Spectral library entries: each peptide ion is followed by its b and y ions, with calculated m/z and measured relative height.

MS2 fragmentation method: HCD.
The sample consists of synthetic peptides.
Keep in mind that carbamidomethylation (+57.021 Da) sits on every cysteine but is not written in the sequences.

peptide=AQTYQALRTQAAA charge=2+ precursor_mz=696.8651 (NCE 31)
• 161.092 14 y2+
• 200.103 100 b2+
• 232.129 6 y3+
• 301.151 52 b3+
• 461.235 3 y5+
• 464.214 11 b4+
• 466.751 8 b8++
• 517.275 10 b9++
• 581.304 8 b10++
• 592.273 4 b5+
• 616.823 13 b11++
• 617.337 43 y6+
• 652.341 4 b12++
• 663.310 4 b6+
• 730.421 40 y7+
• 776.394 3 b7+
• 801.458 66 y8+
• 929.516 66 y9+
• 932.495 26 b8+
• 1033.542 18 b9+
• 1092.580 47 y10+
• 1161.601 14 b10+
• 1193.627 71 y11+
• 1232.638 6 b11+

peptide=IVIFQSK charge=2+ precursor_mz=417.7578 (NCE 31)
• 147.113 10 y1+
• 213.160 36 b2+
• 234.145 24 y2+
• 361.216 2 y6++
• 362.203 21 y3+
• 509.272 48 y4+
• 622.356 100 y5+
• 721.424 28 y6+

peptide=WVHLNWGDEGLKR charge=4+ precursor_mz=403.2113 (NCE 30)
• 175.119 55 y1+
• 208.653 12 y3++
• 237.163 67 y4++
• 301.685 63 y5++
• 303.214 65 y2+
• 359.198 22 y6++
• 387.709 90 y7++
• 416.298 23 y3+
• 423.214 28 b3+
• 442.230 87 y11+++
• 473.319 100 y4+
• 475.253 27 y12+++
• 480.749 40 y8++
• 537.770 32 y9++
• 594.312 40 y10++
• 602.362 50 y5+
• 717.389 37 y6+
• 774.410 90 y7+
• 960.490 18 y8+

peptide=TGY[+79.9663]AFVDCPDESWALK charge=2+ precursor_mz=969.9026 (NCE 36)
• 147.113 16 y1+
• 159.076 11 b2+
• 260.197 14 y2+
• 331.234 14 y3+
• 402.106 100 b3+
• 473.143 60 b4+
• 517.313 16 y4+
• 604.345 15 y5+
• 620.212 16 b5+
• 733.388 17 y6+
• 945.468 29 y8+
• 1105.498 19 y9+
• 1220.525 24 y10+
• 1319.594 8 y11+
• 1466.662 9 y12+

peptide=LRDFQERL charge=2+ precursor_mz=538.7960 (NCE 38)
• 132.102 3 y1+
• 270.192 3 b2+
• 288.203 9 y2+
• 385.219 7 b3+
• 417.246 1 y3+
• 473.249 3 b7++
• 482.254 100 y7++
• 532.288 5 b4+
• 545.304 3 y4+
• 660.346 8 b5+
• 692.373 11 y5+
• 789.389 9 b6+
• 807.400 18 y6+

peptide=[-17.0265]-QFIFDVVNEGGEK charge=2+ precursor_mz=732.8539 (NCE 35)
• 147.113 7 y1+
• 259.108 5 b2+
• 276.155 3 y2+
• 333.177 11 y3+
• 372.192 60 b3+
• 390.198 37 y4+
• 519.241 29 y5+
• 633.284 62 y6+
• 634.287 31 b5+
• 732.352 100 y7+
• 733.356 31 b6+
• 831.421 40 y8+
• 832.424 10 b7+
• 946.448 53 y9+
• 1075.510 3 b9+
• 1093.516 27 y10+

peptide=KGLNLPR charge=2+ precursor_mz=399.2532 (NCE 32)
• 175.119 15 y1+
• 186.124 3 b2+
• 272.172 12 y2+
• 299.208 2 b3+
• 385.256 6 y3+
• 499.299 19 y4+
• 526.335 2 b5+
• 612.383 18 y5+
• 669.404 100 y6+

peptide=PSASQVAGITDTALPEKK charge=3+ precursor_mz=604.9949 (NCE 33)
• 147.113 8 y1+
• 185.092 11 b2+
• 251.155 3 y4++
• 256.129 7 b3+
• 275.208 25 y2+
• 307.697 2 y5++
• 343.161 6 b4+
• 393.740 5 y7++
• 404.250 3 y3+
• 451.253 3 y8++
• 471.220 31 b5+
• 501.303 100 y4+
• 501.777 12 y9++
• 558.319 2 y10++
• 570.288 31 b6+
• 586.830 3 y11++
• 614.387 22 y5+
• 622.348 5 y12++
• 641.325 10 b7+
• 671.882 2 y13++
• 685.424 19 y6+
• 698.347 38 b8+
• 779.428 3 y15++
• 786.472 25 y7+
• 811.431 13 b9+
• 814.946 3 y16++
• 858.462 5 y17++
• 901.499 29 y8+
• 912.479 3 b10+
• 1002.547 44 y9+
• 1027.505 4 b11+
• 1115.631 3 y10+
• 1128.553 1 b12+
• 1172.652 15 y11+
• 1199.590 1 b13+
• 1243.689 12 y12+
• 1342.758 3 y13+